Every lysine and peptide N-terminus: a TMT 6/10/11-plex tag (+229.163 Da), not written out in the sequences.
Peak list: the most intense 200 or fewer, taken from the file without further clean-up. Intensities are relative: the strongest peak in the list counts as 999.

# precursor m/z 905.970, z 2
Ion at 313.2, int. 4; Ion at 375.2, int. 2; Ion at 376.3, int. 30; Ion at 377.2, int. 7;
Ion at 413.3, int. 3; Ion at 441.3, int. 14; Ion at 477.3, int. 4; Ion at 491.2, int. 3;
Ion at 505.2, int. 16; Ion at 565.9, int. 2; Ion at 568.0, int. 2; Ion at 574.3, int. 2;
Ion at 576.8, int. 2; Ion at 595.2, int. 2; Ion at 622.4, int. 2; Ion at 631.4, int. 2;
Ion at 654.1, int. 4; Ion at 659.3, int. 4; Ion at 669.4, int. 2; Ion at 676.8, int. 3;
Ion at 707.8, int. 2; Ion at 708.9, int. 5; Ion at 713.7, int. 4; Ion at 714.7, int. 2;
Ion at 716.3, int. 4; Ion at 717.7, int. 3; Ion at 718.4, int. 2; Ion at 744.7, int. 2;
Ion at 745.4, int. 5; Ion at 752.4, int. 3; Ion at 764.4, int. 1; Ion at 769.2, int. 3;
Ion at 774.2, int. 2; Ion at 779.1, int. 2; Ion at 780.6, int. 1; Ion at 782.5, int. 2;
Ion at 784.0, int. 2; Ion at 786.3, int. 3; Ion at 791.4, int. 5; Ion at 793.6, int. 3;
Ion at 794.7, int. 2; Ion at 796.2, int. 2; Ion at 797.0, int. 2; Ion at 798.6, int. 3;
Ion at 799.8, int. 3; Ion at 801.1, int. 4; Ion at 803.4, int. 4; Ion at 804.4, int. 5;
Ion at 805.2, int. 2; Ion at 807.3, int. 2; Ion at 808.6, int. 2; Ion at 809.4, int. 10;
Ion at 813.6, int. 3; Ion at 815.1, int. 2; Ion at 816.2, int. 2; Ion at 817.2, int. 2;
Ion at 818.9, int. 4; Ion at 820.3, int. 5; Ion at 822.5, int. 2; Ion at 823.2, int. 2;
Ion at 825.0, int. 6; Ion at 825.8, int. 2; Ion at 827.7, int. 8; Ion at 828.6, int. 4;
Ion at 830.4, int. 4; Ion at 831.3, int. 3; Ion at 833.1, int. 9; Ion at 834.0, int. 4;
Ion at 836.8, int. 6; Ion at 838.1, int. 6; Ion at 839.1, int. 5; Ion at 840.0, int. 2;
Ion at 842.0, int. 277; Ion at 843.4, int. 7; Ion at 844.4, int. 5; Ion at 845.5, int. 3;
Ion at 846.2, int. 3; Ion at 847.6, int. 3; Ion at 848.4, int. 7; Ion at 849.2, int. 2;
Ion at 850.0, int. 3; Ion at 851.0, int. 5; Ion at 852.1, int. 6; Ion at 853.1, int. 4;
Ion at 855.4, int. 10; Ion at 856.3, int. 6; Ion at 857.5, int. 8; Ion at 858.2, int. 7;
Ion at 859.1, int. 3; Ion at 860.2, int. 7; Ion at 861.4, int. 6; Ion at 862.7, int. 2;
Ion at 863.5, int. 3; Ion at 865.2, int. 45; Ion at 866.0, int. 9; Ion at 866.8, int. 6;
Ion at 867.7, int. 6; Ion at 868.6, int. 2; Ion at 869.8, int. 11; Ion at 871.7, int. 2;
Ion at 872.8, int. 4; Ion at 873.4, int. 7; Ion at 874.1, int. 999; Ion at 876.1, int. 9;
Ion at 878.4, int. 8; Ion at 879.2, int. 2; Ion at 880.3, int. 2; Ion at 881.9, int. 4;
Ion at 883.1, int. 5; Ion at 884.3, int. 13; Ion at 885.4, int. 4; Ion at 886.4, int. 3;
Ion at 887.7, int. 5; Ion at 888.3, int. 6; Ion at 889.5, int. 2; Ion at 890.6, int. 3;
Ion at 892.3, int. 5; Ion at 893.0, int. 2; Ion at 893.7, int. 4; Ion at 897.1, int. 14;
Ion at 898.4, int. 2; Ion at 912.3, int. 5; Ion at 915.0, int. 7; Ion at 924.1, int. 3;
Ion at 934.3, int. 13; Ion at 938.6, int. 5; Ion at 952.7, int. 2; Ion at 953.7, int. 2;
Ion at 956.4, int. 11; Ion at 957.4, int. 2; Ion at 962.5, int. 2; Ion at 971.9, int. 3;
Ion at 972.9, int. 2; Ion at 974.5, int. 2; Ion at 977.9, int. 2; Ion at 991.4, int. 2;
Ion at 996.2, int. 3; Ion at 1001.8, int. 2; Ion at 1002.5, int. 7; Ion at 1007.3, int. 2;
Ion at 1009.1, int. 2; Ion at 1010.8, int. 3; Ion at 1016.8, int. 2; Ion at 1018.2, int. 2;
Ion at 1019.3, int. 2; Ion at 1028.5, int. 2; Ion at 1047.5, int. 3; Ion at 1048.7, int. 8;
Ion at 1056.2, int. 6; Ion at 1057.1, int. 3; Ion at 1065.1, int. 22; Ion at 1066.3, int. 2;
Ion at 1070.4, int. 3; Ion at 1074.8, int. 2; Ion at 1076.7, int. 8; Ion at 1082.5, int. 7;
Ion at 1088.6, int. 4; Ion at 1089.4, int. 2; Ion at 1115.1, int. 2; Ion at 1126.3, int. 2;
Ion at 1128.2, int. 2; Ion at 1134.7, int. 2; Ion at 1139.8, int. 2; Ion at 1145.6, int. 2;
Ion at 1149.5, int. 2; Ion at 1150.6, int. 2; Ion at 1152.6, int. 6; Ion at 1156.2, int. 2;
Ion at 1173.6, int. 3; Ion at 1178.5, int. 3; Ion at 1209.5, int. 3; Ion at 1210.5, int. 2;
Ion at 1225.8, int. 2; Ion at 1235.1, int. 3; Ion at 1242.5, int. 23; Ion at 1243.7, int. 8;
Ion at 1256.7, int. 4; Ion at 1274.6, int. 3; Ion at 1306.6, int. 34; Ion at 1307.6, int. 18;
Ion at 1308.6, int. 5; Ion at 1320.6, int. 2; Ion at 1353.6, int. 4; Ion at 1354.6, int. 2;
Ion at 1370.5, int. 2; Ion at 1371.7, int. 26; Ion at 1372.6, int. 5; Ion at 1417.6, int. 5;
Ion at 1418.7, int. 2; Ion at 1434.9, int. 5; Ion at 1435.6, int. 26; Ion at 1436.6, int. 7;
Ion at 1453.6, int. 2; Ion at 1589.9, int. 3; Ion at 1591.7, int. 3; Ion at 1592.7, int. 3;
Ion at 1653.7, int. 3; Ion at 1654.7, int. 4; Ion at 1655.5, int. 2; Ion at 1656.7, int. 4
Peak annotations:
mz,ion
376.3,y1
1306.6,y10
1307.6,y10 M+1
1435.6,b11
1436.6,b11 M+1
Putative peptide: M[Oxidation]QPGPVFGNM[Oxidation]DK
Conf.: 90%
Elemental formula: C73[13C]8H129N17[15N]2O23S2
Intensity explained: 5%
Source protein: VIP36-like protein (LMAN2L, Q9H0V9)
Location: 139-150
Species: Homo sapiens

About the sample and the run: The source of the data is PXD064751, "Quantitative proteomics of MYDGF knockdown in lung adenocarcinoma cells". The sample was taken from Homo sapiens. Cleavage enzyme: trypsin. Spectra were acquired by CID fragmentation; the instrument was Orbitrap Fusion Lumos. Fragments were measured at unit resolution, so match them within 0.5 m/z.